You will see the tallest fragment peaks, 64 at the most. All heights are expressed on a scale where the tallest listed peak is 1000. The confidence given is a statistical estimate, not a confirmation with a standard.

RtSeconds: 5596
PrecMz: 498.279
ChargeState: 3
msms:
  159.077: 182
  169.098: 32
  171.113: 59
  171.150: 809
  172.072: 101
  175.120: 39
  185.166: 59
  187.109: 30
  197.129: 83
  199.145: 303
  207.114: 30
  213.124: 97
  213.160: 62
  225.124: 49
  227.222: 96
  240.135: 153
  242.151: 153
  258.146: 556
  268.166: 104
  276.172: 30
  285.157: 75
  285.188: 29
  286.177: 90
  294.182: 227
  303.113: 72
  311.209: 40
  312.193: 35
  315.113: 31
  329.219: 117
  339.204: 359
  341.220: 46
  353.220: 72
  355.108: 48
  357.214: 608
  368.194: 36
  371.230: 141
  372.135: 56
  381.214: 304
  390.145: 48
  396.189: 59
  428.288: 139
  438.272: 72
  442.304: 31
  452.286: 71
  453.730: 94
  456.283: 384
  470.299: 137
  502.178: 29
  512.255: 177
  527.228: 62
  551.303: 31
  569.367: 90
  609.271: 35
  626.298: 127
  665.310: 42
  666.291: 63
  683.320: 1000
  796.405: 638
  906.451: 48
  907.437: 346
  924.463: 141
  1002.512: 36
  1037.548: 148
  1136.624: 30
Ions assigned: 294.182 y2 +FK, 381.214 y3 +S, 512.255 y4 +M, 626.298 y5 +N, 683.320 y6 +G, 796.405 y7 +L, 924.463 y8 +Q, 1037.548 y9 +L, 1136.624 y10 +V, 199.145 b2 +VV, 286.177 b3 +S, 357.214 b4 +A, 456.283 b5 +V, 569.367 b6 +L, 276.172 y2-H2O, 609.271 y5-NH3, 665.310 y6-H2O, 666.291 y6-NH3, 906.451 y8-H2O, 907.437 y8-NH3, 453.730 y8-H2O++, 268.166 b3-H2O, 339.204 b4-H2O, 438.272 b5-H2O, 171.150 a2, 329.219 a4, 428.288 a5, 159.077 int. SA, 169.098 int. VS-H2O, 171.113 int. AV, 172.072 int. GN, 185.166 int. VL-CO, 187.109 int. VS, 213.160 int. VL, 240.135 int. VSA-H2O, 242.151 int. LQ, 258.146 int. VSA, 285.157 int. LGN, 303.113 int. GNM, 341.220 int. VLQ, 371.230 int. SAVL, 390.145 int. GNMS
Putative IDs:
1. VVSAVLQLGNMSFK: confident
Elemental formula: C67H113N17O19S
Monoisotopic mass: 1491.8119 Da
Source protein: Myosin-9a isoform X1 (myh9a, A0A8M2BD16)
Location: 347-360
Observed mass: 1491.815 Da
Residues the ladder does not order: F13-K14

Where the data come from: The sample derives from Danio rerio. Digestion of the proteins employed trypsin. The experiment used HCD for fragmentation.